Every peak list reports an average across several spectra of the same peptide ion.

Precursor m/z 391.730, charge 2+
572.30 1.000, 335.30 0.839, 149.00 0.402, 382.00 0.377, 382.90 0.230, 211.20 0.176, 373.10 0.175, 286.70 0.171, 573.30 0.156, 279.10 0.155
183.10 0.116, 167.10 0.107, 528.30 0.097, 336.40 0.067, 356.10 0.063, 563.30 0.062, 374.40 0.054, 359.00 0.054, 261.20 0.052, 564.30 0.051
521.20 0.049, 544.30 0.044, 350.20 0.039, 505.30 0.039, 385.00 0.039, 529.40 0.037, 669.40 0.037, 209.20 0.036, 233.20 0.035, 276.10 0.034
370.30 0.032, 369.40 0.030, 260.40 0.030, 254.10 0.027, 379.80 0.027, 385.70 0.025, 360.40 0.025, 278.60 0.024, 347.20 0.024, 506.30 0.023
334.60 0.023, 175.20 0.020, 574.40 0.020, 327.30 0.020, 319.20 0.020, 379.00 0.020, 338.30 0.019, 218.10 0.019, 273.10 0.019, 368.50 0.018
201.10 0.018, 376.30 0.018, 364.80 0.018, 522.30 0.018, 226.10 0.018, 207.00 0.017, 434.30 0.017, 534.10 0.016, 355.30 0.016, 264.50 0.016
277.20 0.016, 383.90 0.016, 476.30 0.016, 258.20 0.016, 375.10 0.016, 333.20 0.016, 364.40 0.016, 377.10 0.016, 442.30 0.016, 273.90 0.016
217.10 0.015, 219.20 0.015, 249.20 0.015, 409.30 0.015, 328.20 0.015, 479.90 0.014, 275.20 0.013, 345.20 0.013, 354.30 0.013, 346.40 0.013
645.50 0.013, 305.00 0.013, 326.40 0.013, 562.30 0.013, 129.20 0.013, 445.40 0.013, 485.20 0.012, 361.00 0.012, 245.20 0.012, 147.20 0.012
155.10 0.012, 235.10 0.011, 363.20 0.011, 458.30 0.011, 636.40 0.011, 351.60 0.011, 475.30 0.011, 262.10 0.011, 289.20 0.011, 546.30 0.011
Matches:
* IPPQATR (prob. 99%)
PTMs: none
Theoretical neutral mass: 781.4446 Da
Share of listed intensity explained: 43%
From protein: Pre-mRNA-splicing factor srp2 (srp2, P78814)
Residues: 11-17
Assigned peaks: y1 = 175.20, y2 = 276.10, y3 = 347.20, y5 = 572.30, y5^2 = 286.70, y6 = 669.40, y6^2 = 335.30, b2 = 211.20, a2 = 183.10, y5+i = 573.30

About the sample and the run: Biological source: Schizosaccharomyces pombe. Peptides were fragmented with CID. MS2 resolution: low (0.5 m/z tolerance).